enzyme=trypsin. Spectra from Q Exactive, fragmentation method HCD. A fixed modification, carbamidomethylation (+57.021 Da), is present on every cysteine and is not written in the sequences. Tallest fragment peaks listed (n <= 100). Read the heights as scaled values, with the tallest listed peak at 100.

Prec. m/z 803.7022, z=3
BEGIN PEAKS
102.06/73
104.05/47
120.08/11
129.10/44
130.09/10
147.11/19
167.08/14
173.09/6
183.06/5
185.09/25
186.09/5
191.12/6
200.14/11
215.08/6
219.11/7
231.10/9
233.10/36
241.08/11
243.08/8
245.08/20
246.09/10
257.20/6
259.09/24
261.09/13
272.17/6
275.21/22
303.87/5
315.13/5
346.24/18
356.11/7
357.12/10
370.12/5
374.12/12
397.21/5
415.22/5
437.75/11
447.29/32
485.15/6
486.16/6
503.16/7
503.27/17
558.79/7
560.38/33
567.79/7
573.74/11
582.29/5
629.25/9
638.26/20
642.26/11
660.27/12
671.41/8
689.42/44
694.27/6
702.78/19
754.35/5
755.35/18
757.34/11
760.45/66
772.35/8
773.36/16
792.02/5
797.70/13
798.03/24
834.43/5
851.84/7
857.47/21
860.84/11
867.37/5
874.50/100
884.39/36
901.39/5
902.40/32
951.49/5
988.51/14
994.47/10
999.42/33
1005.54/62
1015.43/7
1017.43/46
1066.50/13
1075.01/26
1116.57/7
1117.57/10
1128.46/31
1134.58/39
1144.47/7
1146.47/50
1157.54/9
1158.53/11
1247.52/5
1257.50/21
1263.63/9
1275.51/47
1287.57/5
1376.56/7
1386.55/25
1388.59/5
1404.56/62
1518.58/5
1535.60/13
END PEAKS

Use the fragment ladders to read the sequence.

Precursor m/z 803.7022 at 3+ works out to 2408.085 Da neutral mass.

From a start of water plus a proton (19.018), the y ions read from the C-terminal end:
y1 147.11: +128.09 = K
y2 275.21: +128.10 = K
y3 346.24: +71.03 = A
y4 447.29: +101.05 = T
y5 560.38: +113.09 = L/I
y6 689.42: +129.04 = E
y7 760.45: +71.03 = A
y8 874.50: +114.05 = N
y9 1005.54: +131.04 = M
y10 1134.58: +129.04 = E
y11 1263.63: +129.05 = E
What is left from the last y ion to MH+: 1145.46 = a gap (residues unknown)

The b ions, taken from the N-terminus, build up from a proton (1.007):
b2 261.09: +260.08 = a gap (could be E + M, in either order)
b? 660.27: +399.18 = a gap (residues unknown)
b? 773.36: +113.09 = L/I
b? 902.40: +129.04 = E
b? 1017.43: +115.03 = D
b? 1146.47: +129.04 = E
b? 1275.51: +129.04 = E
b? 1404.56: +129.05 = E
b? 1535.60: +131.04 = M

What the steps support is <gap 260.08><gap 399.18>LEDEEEMNAELTAKK; they leave the rest open. L stands for leucine or isoleucine, which have the same mass.

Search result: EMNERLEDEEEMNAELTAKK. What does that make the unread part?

Gap 260.08 -> EM (260.083)
Gap 399.18 -> NER (399.187)
Its calculated mass is 2408.084 Da, and the precursor gives 2408.085.

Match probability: 0.99
Ions assigned: 147.11 -> y1, 275.21 -> y2, 346.24 -> y3, 447.29 -> y4, 560.38 -> y5, 689.42 -> y6, 760.45 -> y7, 874.50 -> y8, 437.75 -> y8++, 1005.54 -> y9, 503.27 -> y9++, 1134.58 -> y10, 567.79 -> y10++, 1263.63 -> y11, 754.35 -> y13++, 1075.01 -> y18++, 261.09 -> b2, 660.27 -> b5, 773.36 -> b6, 902.40 -> b7, 1017.43 -> b8, 1146.47 -> b9, 573.74 -> b9++, 1275.51 -> b10, 638.26 -> b10++, 1404.56 -> b11, 702.78 -> b11++, 1535.60 -> b12, 860.84 -> b14++, 129.10 -> y1-H2O, 130.09 -> y1-NH3, 257.20 -> y2-H2O, 671.41 -> y6-H2O, 857.47 -> y8-NH3, 988.51 -> y9-NH3, 1116.57 -> y10-H2O, 558.79 -> y10-H2O++, 1066.50 -> y18-NH3++, 243.08 -> b2-H2O, 357.12 -> b3-H2O, 486.16 -> b4-H2O, 642.26 -> b5-H2O, 755.35 -> b6-H2O, 884.39 -> b7-H2O, 999.42 -> b8-H2O, 1128.46 -> b9-H2O, 1257.50 -> b10-H2O, 629.25 -> b10-H2O++, 1386.55 -> b11-H2O, 694.27 -> b11-NH3++, 851.84 -> b14-H2O++, 102.06 -> a1, 233.10 -> a2, 1247.52 -> a10, 1376.56 -> a11, 797.70 -> p-H2O+++, 798.03 -> p-NH3+++, 173.09 -> internal TA, 186.09 -> internal NA, 200.14 -> internal AK, 231.10 -> internal EE-CO, 241.08 -> internal EE-H2O, 245.08 -> internal ED, 246.09 -> internal MN, 259.09 -> internal EE, 315.13 -> internal NAE, 356.11 -> internal EDE-H2O, 374.12 -> internal EDE, 415.22 -> internal AELT, 503.16 -> internal EDEE, 104.05 -> M immonium, 1117.57 -> y10-H2O iso1